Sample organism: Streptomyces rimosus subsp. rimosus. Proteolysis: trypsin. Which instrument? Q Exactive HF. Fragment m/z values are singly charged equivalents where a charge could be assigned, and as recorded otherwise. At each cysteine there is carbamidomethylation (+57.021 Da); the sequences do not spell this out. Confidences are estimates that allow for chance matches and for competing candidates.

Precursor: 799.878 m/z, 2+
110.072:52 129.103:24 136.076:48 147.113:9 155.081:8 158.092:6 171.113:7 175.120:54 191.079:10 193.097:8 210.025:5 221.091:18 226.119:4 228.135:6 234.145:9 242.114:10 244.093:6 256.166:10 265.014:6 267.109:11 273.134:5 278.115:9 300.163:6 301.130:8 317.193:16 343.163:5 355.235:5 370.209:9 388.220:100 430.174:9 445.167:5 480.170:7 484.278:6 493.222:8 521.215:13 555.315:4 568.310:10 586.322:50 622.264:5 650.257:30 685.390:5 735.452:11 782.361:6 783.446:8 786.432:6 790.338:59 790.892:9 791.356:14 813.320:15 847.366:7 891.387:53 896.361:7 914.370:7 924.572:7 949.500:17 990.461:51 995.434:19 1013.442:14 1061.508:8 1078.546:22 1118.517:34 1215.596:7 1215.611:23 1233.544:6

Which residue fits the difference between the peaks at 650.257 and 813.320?
The residue mass of tyrosine (Y) is 163.063, which matches the gap of 163.063.

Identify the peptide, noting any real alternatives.
GYYHEYTVPTPGSK (0.99)

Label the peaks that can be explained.
  110.072 Imm-H
  129.103 y1-H2O
  136.076 Imm-Y
  147.113 y1
  155.081 internal PG
  193.097 a2
  221.091 b2
  234.145 y2
  242.114 internal PGS
  267.109 internal HE
  273.134 internal YH-CO
  301.130 internal YH
  343.163 internal TPGS
  370.209 y4-H2O
  388.220 y4
  430.174 internal YHE
  493.222 a4
  521.215 b4
  568.310 y6-H2O
  586.322 y6
  622.264 a5
  650.257 b5
  685.390 y7
  786.432 y8
  791.356 p-NH3^2
  813.320 b6
  896.361 b7-H2O
  914.370 b7
  949.500 y9
  995.434 b8-H2O
  1013.442 b8
  1061.508 y10-NH3
  1078.546 y10
  1215.596 y11

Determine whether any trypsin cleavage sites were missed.
Missed cleavages: none.

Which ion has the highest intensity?
What appears at m/z 388.220 is y4, namely the last 4 residues (PGSK), charge 1+.

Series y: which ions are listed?
y1, y2, y4, y6, y7, y8, y9, y10 and y11.